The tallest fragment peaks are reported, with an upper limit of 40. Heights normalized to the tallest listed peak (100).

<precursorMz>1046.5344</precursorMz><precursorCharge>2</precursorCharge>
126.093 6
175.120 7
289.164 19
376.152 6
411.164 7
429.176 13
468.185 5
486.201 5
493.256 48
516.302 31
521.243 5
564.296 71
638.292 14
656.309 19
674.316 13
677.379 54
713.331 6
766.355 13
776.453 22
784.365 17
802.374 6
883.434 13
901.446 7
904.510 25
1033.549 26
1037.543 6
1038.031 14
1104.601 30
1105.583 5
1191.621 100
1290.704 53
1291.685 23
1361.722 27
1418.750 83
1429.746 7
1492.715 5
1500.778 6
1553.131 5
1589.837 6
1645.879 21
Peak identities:
175.12 y1
289.16 y2
493.26 y4
564.30 y5
677.38 y6
776.45 y7
904.51 y8
1033.55 y9
1104.60 y10
1191.62 y11
1290.70 y12
1361.72 y13
1418.75 y14
1645.88 y16
376.15 b5
674.32 b8
802.37 b10
901.45 b11
429.18 b6-H2O
486.20 b7-H2O
656.31 b8-H2O
713.33 b9-H2O
784.37 b10-H2O
883.43 b11-H2O
1038.03 precursor-NH3 2+
126.09 imm. K(ac)-NH3
Leading candidate: SSGSGAGK[Acetyl]GAVSAEQVIAGFNR [very high]
PTMs: acetylation on K8
Calculated mass: 2091.0345 Da
Precursor mass error: +9.4 ppm
Explained intensity: 84%
Protein match: Prefoldin subunit 2 (PFDN2, Q9UHV9)
Protein's organism: Homo sapiens
Measured neutral mass: 2091.054 Da

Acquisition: Material from Homo sapiens was analysed. Enzyme: trypsin. Note that fragmentation was by HCD.